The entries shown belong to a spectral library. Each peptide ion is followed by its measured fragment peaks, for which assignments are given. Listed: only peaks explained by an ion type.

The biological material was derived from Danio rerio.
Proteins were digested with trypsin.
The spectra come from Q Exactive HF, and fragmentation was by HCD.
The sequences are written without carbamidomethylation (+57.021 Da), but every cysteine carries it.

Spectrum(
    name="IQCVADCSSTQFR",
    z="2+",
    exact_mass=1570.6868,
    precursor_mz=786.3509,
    peakList=[(1330.558, 94, "y11"), (1170.518, 37, "y10"), (1071.458, 100, "y9"), (1000.426, 50, "y8"), (885.388, 41, "y7"), (720.801, 22, "y12-H2O++"), (402.180, 40, "b3"), (331.143, 13, "internal CVA"), (322.189, 13, "y2"), (260.105, 16, "internal CV"), (242.150, 61, "b2"), (232.112, 22, "internal CV-CO"), (225.124, 13, "b2-NH3"), (175.119, 18, "y1"), (133.044, 11, "immonium C(cam)")]
)
ID confidence: confident

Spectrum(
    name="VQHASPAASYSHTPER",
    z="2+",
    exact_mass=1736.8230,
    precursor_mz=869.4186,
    peakList=[(1510.700, 15, "y14"), (1373.644, 49, "y13"), (1302.608, 81, "y12"), (1215.576, 100, "y11"), (1047.486, 13, "y9"), (976.450, 10, "y8"), (860.421, 21, "parent-H2O++"), (849.421, 22, "b9"), (755.857, 71, "y14++"), (746.849, 10, "y14-H2O++"), (523.264, 36, "b5"), (505.254, 13, "b5-H2O"), (502.262, 10, "y4"), (436.232, 26, "b4"), (401.215, 17, "y3"), (365.197, 46, "b3"), (110.072, 17, "immonium H")]
)
ID confidence: confident